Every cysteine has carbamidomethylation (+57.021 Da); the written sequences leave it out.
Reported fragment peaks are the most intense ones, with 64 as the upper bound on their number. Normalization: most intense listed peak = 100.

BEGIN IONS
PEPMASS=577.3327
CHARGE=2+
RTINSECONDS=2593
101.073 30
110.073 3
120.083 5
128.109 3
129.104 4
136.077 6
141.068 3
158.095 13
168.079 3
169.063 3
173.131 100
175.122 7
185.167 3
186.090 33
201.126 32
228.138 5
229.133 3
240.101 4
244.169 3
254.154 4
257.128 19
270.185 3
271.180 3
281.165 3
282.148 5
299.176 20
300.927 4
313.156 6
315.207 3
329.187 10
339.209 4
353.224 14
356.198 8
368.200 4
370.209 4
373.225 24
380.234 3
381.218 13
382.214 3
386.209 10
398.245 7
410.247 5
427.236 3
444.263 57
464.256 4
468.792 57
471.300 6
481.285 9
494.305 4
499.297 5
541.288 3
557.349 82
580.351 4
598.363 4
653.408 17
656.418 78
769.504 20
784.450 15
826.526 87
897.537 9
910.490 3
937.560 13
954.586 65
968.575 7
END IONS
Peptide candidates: {"NAAIMPLQAPK": "90%"}
Formula: C51H88N14O14S
Mass error: +15.9 ppm
Explained intensity: 17%
Cleavages seen: 6 of 10
Precursor neutral mass: 1152.651 Da
Order not shown by the fragments: N1-A2, P6-Q8, P10-K11
What each peak is:
m/z 186.090: b2
m/z 101.073: Imm-Q
m/z 257.128: b3
m/z 653.408: y6
m/z 784.450: y7
m/z 158.095: a2
m/z 897.537: y8
m/z 968.575: y9
m/z 240.101: b3-NH3
m/z 129.104: y1-H2O
m/z 168.079: b2-H2O
m/z 244.169: y2
m/z 315.207: y3
m/z 910.490: b9
m/z 229.133: a3
m/z 169.063: b2-NH3
Likely interfering peptide: TVQGLVIAPTR (2+), giving y1 175.122, b2 201.126, b3 329.187, y3 373.225, b4 386.209, y4 444.263, b5 499.297, y5 557.349, b6 598.363, y6 656.418, y7 769.504, y8 826.526, y9 954.586

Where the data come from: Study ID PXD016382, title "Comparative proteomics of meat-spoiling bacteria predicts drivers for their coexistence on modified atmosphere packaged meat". Conditions of this sample: material: bacterial cells; medium: meat simulation medium; time: exponential growth phase. Peptides were produced with trypsin as the protease. Instrument = Q Exactive HF-X; fragmentation = HCD.